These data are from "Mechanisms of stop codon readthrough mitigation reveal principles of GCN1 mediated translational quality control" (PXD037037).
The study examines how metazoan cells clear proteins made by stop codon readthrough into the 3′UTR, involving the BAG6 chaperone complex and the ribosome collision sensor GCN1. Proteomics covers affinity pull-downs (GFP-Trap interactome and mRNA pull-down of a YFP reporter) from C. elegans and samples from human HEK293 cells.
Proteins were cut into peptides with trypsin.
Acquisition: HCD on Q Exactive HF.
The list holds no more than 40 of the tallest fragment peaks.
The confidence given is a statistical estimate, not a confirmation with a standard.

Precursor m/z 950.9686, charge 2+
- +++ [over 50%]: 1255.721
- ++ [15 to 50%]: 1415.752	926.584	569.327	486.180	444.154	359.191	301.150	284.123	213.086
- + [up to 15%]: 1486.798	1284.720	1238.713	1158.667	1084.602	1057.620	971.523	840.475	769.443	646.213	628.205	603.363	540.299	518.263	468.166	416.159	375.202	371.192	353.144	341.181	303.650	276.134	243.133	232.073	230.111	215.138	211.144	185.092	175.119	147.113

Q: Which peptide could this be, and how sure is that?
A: SDPDAC[Carbamidomethyl]PTMPLLAMLLR (99%)

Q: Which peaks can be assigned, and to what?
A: 1255.72 is y11, 926.58 is y8, 213.09 is internal DP, 284.12 is internal PDA, 486.18 is b5, 444.15 is internal PDAC[Carbamidomethyl], 1415.75 is y12, 646.21 is b6, 1158.67 is y10, 175.12 is y1, 1057.62 is y9, 603.36 is y5, 468.17 is b5-H2O, 185.09 is internal DP-CO, 1486.80 is y13, 211.14 is internal PL, 232.07 is internal AC[Carbamidomethyl], 628.21 is b6-H2O